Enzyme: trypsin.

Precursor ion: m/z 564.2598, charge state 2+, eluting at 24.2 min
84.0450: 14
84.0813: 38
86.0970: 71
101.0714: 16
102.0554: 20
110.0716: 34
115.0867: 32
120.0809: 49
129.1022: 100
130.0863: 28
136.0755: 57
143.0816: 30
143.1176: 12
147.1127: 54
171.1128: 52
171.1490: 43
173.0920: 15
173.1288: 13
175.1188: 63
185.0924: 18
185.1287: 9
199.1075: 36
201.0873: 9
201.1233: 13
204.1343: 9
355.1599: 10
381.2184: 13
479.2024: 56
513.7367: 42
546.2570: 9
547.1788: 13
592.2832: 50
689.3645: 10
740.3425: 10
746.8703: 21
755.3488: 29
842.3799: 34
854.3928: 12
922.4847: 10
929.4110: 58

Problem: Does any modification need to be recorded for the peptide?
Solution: Yes. Modification(s): carbamidomethylation on C9.

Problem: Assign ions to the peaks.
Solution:
86.0970 → L/I immonium
136.0755 → Y immonium
171.1128 → a2
175.1188 → y1
185.0924 → internal-PS
199.1075 → b2
355.1599 → b4-H2O
479.2024 → y4
513.7367 → y9^2+
592.2832 → y5
755.3488 → y6
842.3799 → y7
929.4110 → y8

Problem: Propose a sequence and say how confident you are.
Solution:
1. TPSSYLGSC(cam)R - almost certain, 99%

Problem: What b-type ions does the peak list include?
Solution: b2.

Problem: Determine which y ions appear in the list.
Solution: y1, y4, y5, y6, y7, y8 and y9.